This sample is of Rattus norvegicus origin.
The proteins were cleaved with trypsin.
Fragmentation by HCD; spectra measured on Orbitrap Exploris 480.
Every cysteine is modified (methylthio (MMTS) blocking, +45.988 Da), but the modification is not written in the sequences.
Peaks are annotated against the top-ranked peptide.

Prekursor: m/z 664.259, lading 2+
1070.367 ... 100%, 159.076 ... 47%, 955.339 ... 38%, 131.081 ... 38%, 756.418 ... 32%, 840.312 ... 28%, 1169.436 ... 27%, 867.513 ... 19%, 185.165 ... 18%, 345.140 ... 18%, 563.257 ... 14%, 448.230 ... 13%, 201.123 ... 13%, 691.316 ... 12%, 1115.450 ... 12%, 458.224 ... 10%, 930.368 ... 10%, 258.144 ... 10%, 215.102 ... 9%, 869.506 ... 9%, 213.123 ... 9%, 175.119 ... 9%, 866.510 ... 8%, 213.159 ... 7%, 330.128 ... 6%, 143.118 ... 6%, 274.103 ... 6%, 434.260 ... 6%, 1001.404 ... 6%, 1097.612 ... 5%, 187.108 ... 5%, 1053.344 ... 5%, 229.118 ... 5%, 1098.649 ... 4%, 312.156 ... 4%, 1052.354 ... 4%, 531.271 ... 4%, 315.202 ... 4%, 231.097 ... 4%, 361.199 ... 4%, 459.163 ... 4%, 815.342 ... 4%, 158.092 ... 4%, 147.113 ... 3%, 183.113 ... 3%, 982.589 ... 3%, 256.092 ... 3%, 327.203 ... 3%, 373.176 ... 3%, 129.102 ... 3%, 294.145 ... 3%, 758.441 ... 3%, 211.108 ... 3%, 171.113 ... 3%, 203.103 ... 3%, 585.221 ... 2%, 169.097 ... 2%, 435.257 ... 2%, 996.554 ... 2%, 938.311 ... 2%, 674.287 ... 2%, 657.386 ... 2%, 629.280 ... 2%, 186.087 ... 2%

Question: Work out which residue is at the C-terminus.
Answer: R, arginine.

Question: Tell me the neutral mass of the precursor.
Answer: 1326.503 Da, where the mass equals 2 times (m/z − 1.00728).

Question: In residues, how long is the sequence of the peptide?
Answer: 11 residues.

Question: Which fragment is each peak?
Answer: 175.119 = y1 +R; 361.199 = y2 +W; 448.230 = y3 +S; 563.257 = y4 +D; 691.316 = y5 +Q; 840.312 = y6 +C; 955.339 = y7 +D; 1070.367 = y8 +D; 1169.436 = y9 +V; 585.221 = y9++; 159.076 = b2 +SA; 258.144 = b3 +V; 158.092 = y1-NH3; 674.287 = y5-NH3; 938.311 = y7-NH3; 1052.354 = y8-H2O; 1053.344 = y8-NH3; 131.081 = a2; 143.118 = AV-CO internal; 171.113 = AV internal; 187.108 = VD-CO internal; 215.102 = VD internal; 330.128 = VDD internal

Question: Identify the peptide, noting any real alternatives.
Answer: SAVDDCQDSWR
ID confidence: confident, 99%

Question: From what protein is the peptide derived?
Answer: 6-phosphogluconate dehydrogenase, decarboxylating (Pgd, P85968), residues 397 to 407 (not unique: other genes encoding it, 1).

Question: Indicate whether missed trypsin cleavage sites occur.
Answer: No.

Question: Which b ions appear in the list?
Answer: b2 and b3.